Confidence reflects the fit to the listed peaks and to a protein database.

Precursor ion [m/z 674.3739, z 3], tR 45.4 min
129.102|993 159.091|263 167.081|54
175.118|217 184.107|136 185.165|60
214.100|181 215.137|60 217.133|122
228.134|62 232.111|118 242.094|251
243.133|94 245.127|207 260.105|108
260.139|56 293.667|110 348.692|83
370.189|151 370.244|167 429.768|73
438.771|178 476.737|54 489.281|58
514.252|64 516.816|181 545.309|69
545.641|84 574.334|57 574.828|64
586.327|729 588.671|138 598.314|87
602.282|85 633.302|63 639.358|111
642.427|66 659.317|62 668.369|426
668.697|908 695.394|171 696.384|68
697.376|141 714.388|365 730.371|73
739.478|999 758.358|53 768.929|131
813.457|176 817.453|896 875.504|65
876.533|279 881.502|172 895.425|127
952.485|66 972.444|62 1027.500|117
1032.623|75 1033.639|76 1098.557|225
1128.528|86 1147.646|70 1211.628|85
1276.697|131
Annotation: [(175.118, "y1"), (642.427, "y5"), (739.478, "y6"), (370.244, "y6(2+)"), (876.533, "y7"), (438.771, "y7(2+)"), (1032.623, "y9"), (516.816, "y9(2+)"), (1147.646, "y10"), (574.334, "y10(2+)"), (1276.697, "y11"), (695.394, "y12(2+)"), (768.929, "y13(2+)"), (817.453, "y14(2+)"), (881.502, "y15(2+)"), (260.105, "b2"), (243.133, "b4(2+)"), (242.094, "b2-H2O"), (370.189, "b3-H2O"), (972.444, "b8-NH3"), (1128.528, "b10-NH3"), (633.302, "b11-NH3(2+)"), (232.111, "a2"), (668.369, "prec-H2O(3+)"), (668.697, "prec-NH3(3+)"), (217.133, "PF-CO internal"), (245.127, "PF internal"), (602.282, "PFIED internal")]
Proposed sequence: QMKPFIEDGVHPQLLIR (confidence 0.99)
Monoisotopic mass: 2020.0928 Da | Mass error: +3.5 ppm | Matched intensity: 55% | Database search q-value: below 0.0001 | Protein: T-complex protein 1 subunit eta (cct-7, Q9TZS5) | Position in protein: 107-123 | Taxon: Caenorhabditis elegans | Order not shown by the fragments: Q1-M2, G9-V10, Q13-I16

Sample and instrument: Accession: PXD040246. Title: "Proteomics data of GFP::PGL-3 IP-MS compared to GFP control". Derived from Caenorhabditis elegans. Sample conditions: material: embryos; treatment: heat stress (26 °C); extract: GFP-Trap immunoprecipitation. Protease used: trypsin. The instrument was Orbitrap Exploris 480, and the fragmentation method was HCD.